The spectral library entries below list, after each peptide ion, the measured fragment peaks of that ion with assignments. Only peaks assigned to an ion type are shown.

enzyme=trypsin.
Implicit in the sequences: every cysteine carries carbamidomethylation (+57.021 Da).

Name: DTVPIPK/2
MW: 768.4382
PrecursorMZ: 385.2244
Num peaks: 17
129.105 3 y1-H2O
147.112 3 y1
189.084 6 a2
199.068 4 b2-H2O
217.084 19 b2
226.156 6 y2-H2O
244.167 64 y2
277.186 3 y5 2+
298.140 31 b3-H2O
316.157 4 b3
357.238 4 y3
376.222 8 prec-H2O 2+
413.214 5 b4
454.298 100 y4
526.294 3 b5
553.372 37 y5
654.426 1 y6
Probability correct: 99%

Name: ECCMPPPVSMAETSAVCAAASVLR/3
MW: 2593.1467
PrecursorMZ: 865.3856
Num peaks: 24
175.112 8 y1
258.144 8 internal SAV
260.122 8 internal TSA
271.174 8 y2-NH3
432.100 49 b3-H2O
450.094 25 b3
474.296 17 y4
545.330 21 y5
581.147 33 b4
616.388 18 y6
687.411 42 y7
847.444 100 y8
946.503 74 y9
971.373 22 b8
972.364 12 b8 isotope
1007.484 29 y20 2+
1017.555 48 y10
1058.365 21 b9
1104.572 66 y11
1205.631 33 y12
1260.465 8 b11
1334.633 41 y13
1389.535 8 b12
1559.620 8 b14-H2O
Probability correct: 99%

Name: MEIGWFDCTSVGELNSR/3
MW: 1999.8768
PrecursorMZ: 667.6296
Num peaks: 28
120.080 3 imm(F)
175.121 5 y1
216.111 4 internal GW-CO
233.088 5 a2
244.108 4 internal GW
261.090 19 b2
262.088 1 internal CT
374.176 3 b3
376.192 6 y3
431.208 4 b4
489.265 11 y4
589.280 5 a5
617.266 9 b5
618.307 8 y5
619.271 8 y11 2+
657.311 5 y6-H2O
675.329 100 y6
774.402 21 y7
861.443 18 y8
962.491 6 y9
1039.377 3 b8
1122.534 3 y10
1140.433 2 b9
1209.469 4 b10-H2O
1227.425 4 b10
1237.569 2 y11
1366.566 2 y12-H2O
1384.580 3 y12
Probability correct: 99%